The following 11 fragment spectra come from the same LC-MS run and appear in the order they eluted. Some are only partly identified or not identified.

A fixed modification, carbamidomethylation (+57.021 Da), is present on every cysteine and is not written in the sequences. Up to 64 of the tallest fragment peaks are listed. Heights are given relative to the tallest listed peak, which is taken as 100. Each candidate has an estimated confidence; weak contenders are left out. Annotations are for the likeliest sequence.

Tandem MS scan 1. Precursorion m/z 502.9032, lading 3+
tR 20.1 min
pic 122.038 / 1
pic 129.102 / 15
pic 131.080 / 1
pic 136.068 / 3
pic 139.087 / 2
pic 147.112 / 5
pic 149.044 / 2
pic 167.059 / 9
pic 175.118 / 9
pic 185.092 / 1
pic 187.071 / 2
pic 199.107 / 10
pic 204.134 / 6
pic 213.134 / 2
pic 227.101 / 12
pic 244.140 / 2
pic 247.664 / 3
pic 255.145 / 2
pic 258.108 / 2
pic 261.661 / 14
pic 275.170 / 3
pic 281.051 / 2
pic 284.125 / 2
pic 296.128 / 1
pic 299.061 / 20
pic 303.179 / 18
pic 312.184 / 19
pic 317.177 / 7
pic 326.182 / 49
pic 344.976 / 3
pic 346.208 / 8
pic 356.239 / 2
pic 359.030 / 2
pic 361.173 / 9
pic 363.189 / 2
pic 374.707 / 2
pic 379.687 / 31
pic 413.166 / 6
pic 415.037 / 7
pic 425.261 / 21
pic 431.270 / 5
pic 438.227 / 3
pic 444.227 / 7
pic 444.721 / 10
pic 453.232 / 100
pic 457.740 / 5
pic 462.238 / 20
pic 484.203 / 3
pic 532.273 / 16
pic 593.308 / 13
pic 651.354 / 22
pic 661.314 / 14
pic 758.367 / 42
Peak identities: 129.10 is y1-H2O, 147.11 is y1, 187.07 is internal EG, 199.11 is internal PE-CO, 204.13 is y2, 213.13 is b4-H3PO4++, 227.10 is internal PE, 258.11 is internal GEA, 261.66 is b5-H3PO4++, 275.17 is y3, 284.13 is internal PEG, 326.18 is b6-H3PO4++, 346.21 is y4, 356.24 is b3, 374.71 is b7-H3PO4++, 379.69 is y8++, 413.17 is internal EPEG, 425.26 is b4-H3PO4, 484.20 is internal PEGEA, 532.27 is y6, 651.35 is b6-H3PO4, 661.31 is y7, 758.37 is y8
Plausible peptides:
1) RKAS[Phospho]PEPEGEAAGK, 0.99
Elemental formula: C59H100N19O25P; Calculated mass: 1505.6875 Da; Matched intensity: 50%; Cleavages seen: 8 of 13; From protein: Interferon regulatory factor 2-binding protein 1 (IRF2BP1, Q8IU81); Order taken from the database: R1-A3, S4-E6, G9-E10

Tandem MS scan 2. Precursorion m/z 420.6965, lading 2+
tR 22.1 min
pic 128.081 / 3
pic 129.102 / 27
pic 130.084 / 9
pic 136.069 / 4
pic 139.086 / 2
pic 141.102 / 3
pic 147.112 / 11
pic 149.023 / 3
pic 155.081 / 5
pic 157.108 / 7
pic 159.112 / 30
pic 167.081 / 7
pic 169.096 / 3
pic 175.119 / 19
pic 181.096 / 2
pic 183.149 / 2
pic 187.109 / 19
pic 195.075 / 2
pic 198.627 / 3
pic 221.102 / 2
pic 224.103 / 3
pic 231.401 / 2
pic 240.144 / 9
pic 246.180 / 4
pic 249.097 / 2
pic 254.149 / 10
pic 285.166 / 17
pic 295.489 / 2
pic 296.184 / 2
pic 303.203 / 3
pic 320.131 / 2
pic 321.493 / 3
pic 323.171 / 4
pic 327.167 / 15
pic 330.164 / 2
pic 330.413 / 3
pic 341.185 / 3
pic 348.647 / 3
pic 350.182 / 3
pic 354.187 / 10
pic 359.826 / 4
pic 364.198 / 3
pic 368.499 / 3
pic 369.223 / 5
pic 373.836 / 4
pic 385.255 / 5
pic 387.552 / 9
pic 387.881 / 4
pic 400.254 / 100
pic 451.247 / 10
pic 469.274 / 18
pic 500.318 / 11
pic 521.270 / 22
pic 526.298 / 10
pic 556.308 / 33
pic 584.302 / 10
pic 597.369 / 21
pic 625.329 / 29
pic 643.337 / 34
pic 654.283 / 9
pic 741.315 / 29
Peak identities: 129.10 is y1-H2O, 130.08 is y1-NH3, 147.11 is y1, 155.08 is internal PG, 159.11 is a2, 169.10 is b2-H2O, 187.11 is b2, 246.18 is y2, 254.15 is internal PGV, 303.20 is y3, 400.25 is y4, 469.27 is y5-H3PO4, 556.31 is y6-H3PO4, 643.34 is y7-H3PO4, 654.28 is y6, 741.32 is y7
Plausible peptides:
1) VSSS[Phospho]PGVK, 0.95
2) VSS[Phospho]SPGVK, 0.05
The fragments leave the site open.
Elemental formula: C32H58N9O15P; Calculated mass: 839.3790 Da; Matched intensity: 54%; Cleavages seen: 6 of 7; From protein: ETS-related transcription factor Elf-1 (ELF1, P32519); Order taken from the database: S3-S4

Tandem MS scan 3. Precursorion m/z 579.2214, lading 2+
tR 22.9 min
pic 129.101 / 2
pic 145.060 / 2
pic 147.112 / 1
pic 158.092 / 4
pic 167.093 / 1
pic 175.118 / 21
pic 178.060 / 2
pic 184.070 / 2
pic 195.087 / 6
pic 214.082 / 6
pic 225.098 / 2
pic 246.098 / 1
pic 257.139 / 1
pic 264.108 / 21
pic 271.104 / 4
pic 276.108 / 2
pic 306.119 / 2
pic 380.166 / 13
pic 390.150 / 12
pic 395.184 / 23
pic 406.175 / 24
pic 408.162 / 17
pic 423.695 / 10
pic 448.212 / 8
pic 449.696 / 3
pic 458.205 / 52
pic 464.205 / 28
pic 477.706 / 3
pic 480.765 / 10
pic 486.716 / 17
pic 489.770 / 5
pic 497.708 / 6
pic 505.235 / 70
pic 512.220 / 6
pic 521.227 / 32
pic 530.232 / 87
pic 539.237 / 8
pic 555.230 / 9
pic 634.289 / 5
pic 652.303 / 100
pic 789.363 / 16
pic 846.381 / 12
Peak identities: 145.06 is b2, 158.09 is y1-NH3, 167.09 is internal GH-CO, 175.12 is y1, 195.09 is internal GH, 214.08 is b3-H3PO4, 271.10 is b4-H3PO4, 395.18 is y7++, 408.16 is b5-H3PO4, 423.70 is y8++, 448.21 is y4, 458.21 is y9-H3PO4++, 486.72 is y10-H3PO4++, 505.24 is y5, 530.23 is parent-H3PO4++, 555.23 is b6-H3PO4, 634.29 is y6-H2O, 652.30 is y6, 789.36 is y7, 846.38 is y8
Plausible peptides:
1) SGS[Phospho]GHFGSGER, 0.99
Elemental formula: C43H65N16O20P; Calculated mass: 1156.4299 Da; Matched intensity: 72%; Cleavages seen: 7 of 10; From protein: Homeobox protein Hox-A5 (HOXA5, P20719); Order taken from the database: S1-G2, S8-E10

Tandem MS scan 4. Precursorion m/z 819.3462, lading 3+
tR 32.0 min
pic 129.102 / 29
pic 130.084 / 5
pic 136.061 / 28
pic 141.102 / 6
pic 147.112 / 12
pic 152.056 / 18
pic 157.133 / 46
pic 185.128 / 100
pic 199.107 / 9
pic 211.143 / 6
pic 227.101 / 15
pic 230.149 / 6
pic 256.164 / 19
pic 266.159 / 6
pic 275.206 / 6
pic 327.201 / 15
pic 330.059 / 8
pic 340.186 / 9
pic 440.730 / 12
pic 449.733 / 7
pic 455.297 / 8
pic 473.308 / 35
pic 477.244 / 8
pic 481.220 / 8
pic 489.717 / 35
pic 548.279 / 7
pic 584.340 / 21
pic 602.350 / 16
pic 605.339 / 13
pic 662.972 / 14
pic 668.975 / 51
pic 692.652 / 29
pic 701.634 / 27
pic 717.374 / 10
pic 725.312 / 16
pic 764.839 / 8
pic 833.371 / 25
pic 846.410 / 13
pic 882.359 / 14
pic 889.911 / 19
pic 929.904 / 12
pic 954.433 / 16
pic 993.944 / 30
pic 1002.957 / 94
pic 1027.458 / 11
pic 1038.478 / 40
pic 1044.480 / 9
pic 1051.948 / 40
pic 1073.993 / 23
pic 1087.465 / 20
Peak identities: 129.10 is y1-H2O, 147.11 is y1, 157.13 is a2, 185.13 is b2, 256.16 is b3, 275.21 is y2, 327.20 is internal PTK, 340.19 is internal PEL, 455.30 is y4-H2O, 473.31 is y4, 477.24 is internal PELH, 584.34 is y5-H2O, 602.35 is y5, 605.34 is internal PELHK, 717.37 is y6, 846.41 is y7, 882.36 is y15-H3PO4++, 1044.48 is y9-H3PO4, 1051.95 is y18-H3PO4++, 1087.47 is y19-H3PO4++
Plausible peptides:
1) IAAPELHKGDS[Phospho]DS[Phospho]EEDEPTKK, 0.99
Elemental formula: C96H156N26O45P2; Calculated mass: 2455.0193 Da; Matched intensity: 43%; Cleavages seen: 8 of 20; From protein: Proline-rich protein PRCC (PRCC, Q92733); Order taken from the database: I1-A2, P4-E14, P18-T19

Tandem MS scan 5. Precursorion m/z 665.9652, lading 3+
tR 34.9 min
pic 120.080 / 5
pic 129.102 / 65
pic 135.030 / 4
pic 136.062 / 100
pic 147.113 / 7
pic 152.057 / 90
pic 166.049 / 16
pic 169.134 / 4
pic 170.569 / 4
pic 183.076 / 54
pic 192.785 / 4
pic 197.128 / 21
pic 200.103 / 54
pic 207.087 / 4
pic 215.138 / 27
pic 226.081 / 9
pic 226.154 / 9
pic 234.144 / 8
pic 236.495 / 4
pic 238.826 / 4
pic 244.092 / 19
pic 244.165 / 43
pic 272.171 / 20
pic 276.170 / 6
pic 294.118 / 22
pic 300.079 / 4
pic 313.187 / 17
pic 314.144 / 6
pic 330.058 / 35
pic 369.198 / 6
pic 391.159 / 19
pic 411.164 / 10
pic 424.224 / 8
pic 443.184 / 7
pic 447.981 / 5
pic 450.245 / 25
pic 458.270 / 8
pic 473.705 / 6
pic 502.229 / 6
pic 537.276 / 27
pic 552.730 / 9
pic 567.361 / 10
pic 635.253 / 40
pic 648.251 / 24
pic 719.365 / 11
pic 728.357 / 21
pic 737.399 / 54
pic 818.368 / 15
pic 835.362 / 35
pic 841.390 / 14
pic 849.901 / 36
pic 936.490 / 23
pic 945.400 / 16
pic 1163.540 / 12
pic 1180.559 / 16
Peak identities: 120.08 is imm(F), 129.10 is y1-H2O, 147.11 is y1, 183.08 is b2-NH3, 200.10 is b2, 226.08 is internal NE-H2O, 226.15 is y2-H2O, 244.09 is internal NE, 244.17 is y2, 276.17 is internal FK, 313.19 is y3-H3PO4, 314.14 is b3, 369.20 is y7-H3PO4++, 391.16 is internal NEF, 411.16 is y3, 443.18 is b4, 450.25 is y4-H3PO4, 473.71 is y8-NH3++, 537.28 is y5-H3PO4, 635.25 is y5, 728.36 is y13-H3PO4++, 737.40 is y7-H3PO4, 835.36 is y7, 849.90 is y15-H3PO4++, 936.49 is y9-H3PO4, 945.40 is b8-NH3, 1180.56 is y11-H3PO4
Plausible peptides:
1) AQNEFKDEAQSLSHS[Phospho]PK, 0.99
Elemental formula: C81H127N24O33P; Calculated mass: 1994.8735 Da; Matched intensity: 56%; Cleavages seen: 8 of 16; From protein: PDZ domain-containing protein 8 (PDZD8, Q8NEN9); Order taken from the database: A1-Q2, F5-Q10, S11-L12, S13-H14

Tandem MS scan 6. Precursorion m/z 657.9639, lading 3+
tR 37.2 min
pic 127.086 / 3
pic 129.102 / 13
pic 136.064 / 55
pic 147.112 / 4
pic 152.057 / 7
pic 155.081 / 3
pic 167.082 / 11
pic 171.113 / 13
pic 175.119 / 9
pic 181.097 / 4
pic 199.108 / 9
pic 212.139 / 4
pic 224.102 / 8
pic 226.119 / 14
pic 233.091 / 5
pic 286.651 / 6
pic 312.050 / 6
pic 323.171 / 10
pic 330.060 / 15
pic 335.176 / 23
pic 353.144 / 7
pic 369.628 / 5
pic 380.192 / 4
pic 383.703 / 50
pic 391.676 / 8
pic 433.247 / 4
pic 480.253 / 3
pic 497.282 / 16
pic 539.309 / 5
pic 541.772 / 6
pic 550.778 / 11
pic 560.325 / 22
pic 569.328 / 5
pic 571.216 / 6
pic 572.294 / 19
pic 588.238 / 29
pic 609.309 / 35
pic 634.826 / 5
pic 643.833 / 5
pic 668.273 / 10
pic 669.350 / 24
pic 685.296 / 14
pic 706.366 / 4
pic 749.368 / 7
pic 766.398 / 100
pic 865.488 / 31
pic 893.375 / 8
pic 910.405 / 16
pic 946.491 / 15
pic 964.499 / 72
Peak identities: 127.09 is internal GP-CO, 155.08 is internal GP, 171.11 is internal PT-CO, 175.12 is y1, 181.10 is internal PT-H2O, 199.11 is internal PT, 226.12 is internal PQ, 233.09 is b2-H3PO4, 286.65 is y4++, 323.17 is internal PPQ, 335.18 is y5++, 380.19 is internal GPPQ, 383.70 is y6++, 572.29 is y4, 588.24 is b6-H3PO4, 634.83 is y11-H2O++, 643.83 is y11++, 669.35 is y5, 685.30 is b7-H3PO4, 749.37 is y6-NH3, 766.40 is y6, 910.41 is b9-H3PO4, 946.49 is y8-H2O, 964.50 is y8
Plausible peptides:
1) YS[Phospho]PSNGPPQPTPPPHYR, 0.90
2) YSPS[Phospho]NGPPQPTPPPHYR, 0.10
The fragments leave the site open.
Elemental formula: C86H123N24O28P; Calculated mass: 1970.8676 Da; Matched intensity: 60%; Cleavages seen: 6 of 16; From protein: Protein CBFA2T3 (CBFA2T3, O75081); Order taken from the database: Y1-G6, P7-Q9, P10-T11, P14-Y16

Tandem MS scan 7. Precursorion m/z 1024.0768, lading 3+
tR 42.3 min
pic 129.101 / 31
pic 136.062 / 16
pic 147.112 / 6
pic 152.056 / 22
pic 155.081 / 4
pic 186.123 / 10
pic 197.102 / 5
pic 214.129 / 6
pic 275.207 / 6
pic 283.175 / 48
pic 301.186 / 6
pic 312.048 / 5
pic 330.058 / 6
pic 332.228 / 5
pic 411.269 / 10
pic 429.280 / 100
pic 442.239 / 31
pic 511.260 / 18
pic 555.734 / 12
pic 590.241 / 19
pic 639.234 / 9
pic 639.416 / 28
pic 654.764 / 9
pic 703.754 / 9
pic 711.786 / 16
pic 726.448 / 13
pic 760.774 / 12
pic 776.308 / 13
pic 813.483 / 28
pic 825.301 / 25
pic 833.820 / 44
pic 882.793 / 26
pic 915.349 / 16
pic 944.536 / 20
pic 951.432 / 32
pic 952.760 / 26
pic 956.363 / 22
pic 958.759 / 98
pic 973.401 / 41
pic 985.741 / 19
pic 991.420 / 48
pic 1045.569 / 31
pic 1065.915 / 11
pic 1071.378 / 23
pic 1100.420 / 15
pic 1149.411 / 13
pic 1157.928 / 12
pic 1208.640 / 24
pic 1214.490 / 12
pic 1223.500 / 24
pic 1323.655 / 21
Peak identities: 129.10 is y1-H2O, 147.11 is y1, 155.08 is internal PG, 186.12 is internal GK, 197.10 is b2-NH3, 214.13 is b2, 275.21 is y2, 283.18 is internal PGK, 332.23 is y3, 411.27 is y4-H2O, 429.28 is y4, 442.24 is b4, 511.26 is b5-H3PO4, 555.73 is b10-H3PO4++, 639.23 is b11-H3PO4++, 639.42 is y6, 703.75 is b12-H3PO4++, 726.45 is y7, 760.77 is b13-H3PO4++, 813.48 is y8, 951.43 is y17-H3PO4++, 973.40 is b9-H3PO4, 991.42 is parent-H3PO4+++, 1045.57 is y10, 1071.38 is b9, 1208.64 is y11, 1323.66 is y12
Plausible peptides:
1) GRLDS[Phospho]SEMDHS[Phospho]ENEDYTMSSPLPGKK, 0.80
2) GRLDSS[Phospho]EMDHS[Phospho]ENEDYTMSSPLPGKK, 0.20
The fragments leave the site open.
From protein: Sister chromatid cohesion protein PDS5 homolog B (PDS5B, Q9NTI5)

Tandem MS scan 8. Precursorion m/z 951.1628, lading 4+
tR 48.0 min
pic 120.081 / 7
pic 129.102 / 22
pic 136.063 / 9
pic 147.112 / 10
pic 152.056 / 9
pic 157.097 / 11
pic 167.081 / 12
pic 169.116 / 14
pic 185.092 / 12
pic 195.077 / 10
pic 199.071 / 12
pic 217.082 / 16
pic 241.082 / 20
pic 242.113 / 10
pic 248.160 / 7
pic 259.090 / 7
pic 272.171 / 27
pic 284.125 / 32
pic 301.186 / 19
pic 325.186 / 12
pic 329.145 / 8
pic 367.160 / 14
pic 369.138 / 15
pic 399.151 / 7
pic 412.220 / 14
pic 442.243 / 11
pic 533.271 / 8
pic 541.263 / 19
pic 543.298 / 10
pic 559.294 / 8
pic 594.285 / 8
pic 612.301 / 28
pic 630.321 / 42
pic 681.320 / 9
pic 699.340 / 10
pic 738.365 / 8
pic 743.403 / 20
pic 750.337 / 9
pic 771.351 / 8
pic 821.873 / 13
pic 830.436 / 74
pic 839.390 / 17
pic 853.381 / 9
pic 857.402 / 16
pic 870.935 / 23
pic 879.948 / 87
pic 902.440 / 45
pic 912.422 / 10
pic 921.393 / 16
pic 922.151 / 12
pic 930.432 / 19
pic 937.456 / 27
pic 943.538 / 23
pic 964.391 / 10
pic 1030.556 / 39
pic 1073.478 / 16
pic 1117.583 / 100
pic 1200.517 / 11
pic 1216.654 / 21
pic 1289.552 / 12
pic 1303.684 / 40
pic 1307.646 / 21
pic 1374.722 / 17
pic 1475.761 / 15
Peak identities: 129.10 is y1-H2O, 147.11 is y1, 157.10 is a2, 167.08 is b2-H2O, 185.09 is b2, 199.07 is internal TD-H2O, 217.08 is internal TD, 248.16 is y2, 284.13 is internal DPA, 325.19 is internal PVQ, 329.15 is internal QEA, 399.15 is internal DPAD, 412.22 is b4, 442.24 is y4, 541.26 is b5, 543.30 is y5, 559.29 is y11++, 594.29 is b6-H2O, 612.30 is b6, 630.32 is y6, 681.32 is b7-H2O, 699.34 is b7, 743.40 is y7, 830.44 is y8, 839.39 is b9-H2O, 857.40 is b9, 870.94 is y18-H2O++, 879.95 is y18++, 937.46 is y19++, 1030.56 is y10, 1073.48 is b11, 1117.58 is y11, 1216.65 is y12, 1289.55 is b13, 1303.68 is y13, 1374.72 is y14, 1475.76 is y15
Plausible peptides:
1) SPVQEASSATDTDTNS[Phospho]QEDPADTASVSSLSLSTGHTK, 0.70
2) SPVQEASSATDTDT[Phospho]NSQEDPADTASVSSLSLSTGHTK, 0.20
3) SPVQEASSATDT[Phospho]DTNSQEDPADTASVSSLSLSTGHTK, 0.05
The fragments leave the site open.
From protein: Protein FAM91A1 (FAM91A1, Q658Y4)

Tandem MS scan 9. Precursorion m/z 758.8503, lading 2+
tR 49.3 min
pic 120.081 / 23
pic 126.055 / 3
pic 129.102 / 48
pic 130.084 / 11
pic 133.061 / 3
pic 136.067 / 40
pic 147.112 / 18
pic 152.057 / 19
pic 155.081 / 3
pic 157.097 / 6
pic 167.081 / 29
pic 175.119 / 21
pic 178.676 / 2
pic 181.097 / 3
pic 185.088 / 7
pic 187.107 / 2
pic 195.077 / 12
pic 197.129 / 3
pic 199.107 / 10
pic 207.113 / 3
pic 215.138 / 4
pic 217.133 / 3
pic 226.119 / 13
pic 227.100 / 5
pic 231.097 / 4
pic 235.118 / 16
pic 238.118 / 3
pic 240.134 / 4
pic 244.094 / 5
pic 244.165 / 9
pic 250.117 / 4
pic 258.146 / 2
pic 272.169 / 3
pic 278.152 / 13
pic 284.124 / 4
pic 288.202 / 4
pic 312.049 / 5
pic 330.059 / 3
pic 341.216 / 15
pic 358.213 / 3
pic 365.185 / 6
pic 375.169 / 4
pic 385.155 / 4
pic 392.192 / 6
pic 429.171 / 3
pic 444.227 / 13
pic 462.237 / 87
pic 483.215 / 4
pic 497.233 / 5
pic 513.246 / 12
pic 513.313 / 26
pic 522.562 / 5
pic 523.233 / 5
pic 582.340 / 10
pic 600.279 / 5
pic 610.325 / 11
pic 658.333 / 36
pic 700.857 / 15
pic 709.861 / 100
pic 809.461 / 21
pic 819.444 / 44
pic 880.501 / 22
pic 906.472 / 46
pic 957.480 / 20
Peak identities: 120.08 is imm(F), 129.10 is y1-H2O, 130.08 is y1-NH3, 147.11 is y1, 278.15 is y2, 358.21 is internal PFL, 365.19 is y3, 385.16 is b4-H3PO4, 444.23 is y4-H2O, 462.24 is y4, 513.25 is b5-H3PO4, 600.28 is b6-H3PO4, 709.86 is parent-H3PO4++, 819.44 is y7, 906.47 is y8, 957.48 is b9-H3PO4
Plausible peptides:
1) MS[Phospho]PSKSPFLPSMK, 0.60
2) MSPS[Phospho]KSPFLPSMK, 0.40
The fragments leave the site open.
From protein: AT-rich interactive domain-containing protein 1B (ARID1B, Q8NFD5)

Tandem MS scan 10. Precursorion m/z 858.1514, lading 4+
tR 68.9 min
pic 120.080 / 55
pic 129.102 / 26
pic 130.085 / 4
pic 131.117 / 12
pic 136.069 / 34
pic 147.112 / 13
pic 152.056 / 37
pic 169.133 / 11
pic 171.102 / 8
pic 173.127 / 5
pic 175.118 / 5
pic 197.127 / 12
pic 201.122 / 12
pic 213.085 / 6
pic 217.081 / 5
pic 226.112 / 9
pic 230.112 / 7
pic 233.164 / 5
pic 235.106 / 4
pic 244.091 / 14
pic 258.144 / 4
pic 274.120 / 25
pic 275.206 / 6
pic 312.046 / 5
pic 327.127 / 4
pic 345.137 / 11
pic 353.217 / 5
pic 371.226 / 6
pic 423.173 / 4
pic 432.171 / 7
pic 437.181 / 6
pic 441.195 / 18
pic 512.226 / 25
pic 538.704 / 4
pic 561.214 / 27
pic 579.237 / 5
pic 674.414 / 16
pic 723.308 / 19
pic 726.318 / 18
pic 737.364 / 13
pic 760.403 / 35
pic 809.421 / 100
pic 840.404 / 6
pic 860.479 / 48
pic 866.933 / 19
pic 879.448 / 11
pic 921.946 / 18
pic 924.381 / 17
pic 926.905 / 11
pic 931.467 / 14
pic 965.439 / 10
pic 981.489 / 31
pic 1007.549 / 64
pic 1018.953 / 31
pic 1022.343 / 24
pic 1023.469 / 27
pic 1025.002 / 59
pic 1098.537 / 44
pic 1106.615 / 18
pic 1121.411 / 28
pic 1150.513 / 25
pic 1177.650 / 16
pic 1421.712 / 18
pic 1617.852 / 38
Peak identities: 120.08 is imm(F), 129.10 is y1-H2O, 130.09 is y1-NH3, 147.11 is y1, 169.13 is internal PV-CO, 173.13 is internal IS-CO, 197.13 is internal PV, 201.12 is internal IS, 213.09 is internal DP, 230.11 is internal TQ, 235.11 is internal FS, 244.09 is internal QD, 275.21 is y2, 327.13 is internal TQD-H2O, 345.14 is internal TQD, 432.17 is internal STQD, 441.20 is internal DPVE, 512.23 is b10-H3PO4++, 561.21 is b10++, 674.41 is y6, 723.31 is b7-H3PO4, 809.42 is y15++, 860.48 is y8, 866.93 is y16++, 924.38 is b9-H3PO4, 981.49 is y18++, 1007.55 is y9, 1022.34 is b9, 1025.00 is y19++, 1098.54 is y20++, 1106.62 is y10, 1121.41 is b10, 1177.65 is y11, 1421.71 is y13
Plausible peptides:
1) KS[Phospho]STGS[Phospho]ISNVLFSTQDPVEDAVFGEATNLKK, 0.20
2) KSS[Phospho]TGS[Phospho]ISNVLFSTQDPVEDAVFGEATNLKK, 0.20
3) KS[Phospho]S[Phospho]TGSISNVLFSTQDPVEDAVFGEATNLKK, 0.15
4) KSST[Phospho]GS[Phospho]ISNVLFSTQDPVEDAVFGEATNLKK, 0.10
The fragments leave the site open.

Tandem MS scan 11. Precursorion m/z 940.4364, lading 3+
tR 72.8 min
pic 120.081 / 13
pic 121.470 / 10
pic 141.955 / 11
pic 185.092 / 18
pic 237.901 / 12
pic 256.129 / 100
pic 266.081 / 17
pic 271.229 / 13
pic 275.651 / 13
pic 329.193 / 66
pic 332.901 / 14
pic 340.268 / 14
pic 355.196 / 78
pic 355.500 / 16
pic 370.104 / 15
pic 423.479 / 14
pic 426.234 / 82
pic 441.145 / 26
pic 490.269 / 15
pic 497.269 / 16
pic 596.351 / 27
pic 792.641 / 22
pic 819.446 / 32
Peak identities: 185.09 is b2, 256.13 is b3, 329.19 is y3, 355.20 is b4, 426.23 is b5, 497.27 is b6, 596.35 is y6, 819.45 is y9-H3PO4
Plausible peptides:
1) [Acetyl]-AAAVAAPLAAGGEEAAATTS[Phospho]VPGS[Phospho]PGLPGR, 0.60
2) [Acetyl]-AAAVAAPLAAGGEEAAATT[Phospho]SVPGS[Phospho]PGLPGR, 0.15
3) [Acetyl]-AAAVAAPLAAGGEEAAAT[Phospho]TSVPGS[Phospho]PGLPGR, 0.15
The fragments leave the site open.
From protein: Leucine-rich repeat and calponin homology domain-containing protein 4 (LRCH4, O75427)

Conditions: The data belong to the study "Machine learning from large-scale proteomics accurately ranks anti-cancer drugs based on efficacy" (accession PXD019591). Organism: Homo sapiens. Conditions of this sample: material: cancer cell line. enzyme=trypsin. The mass spectrometer was Q Exactive Plus.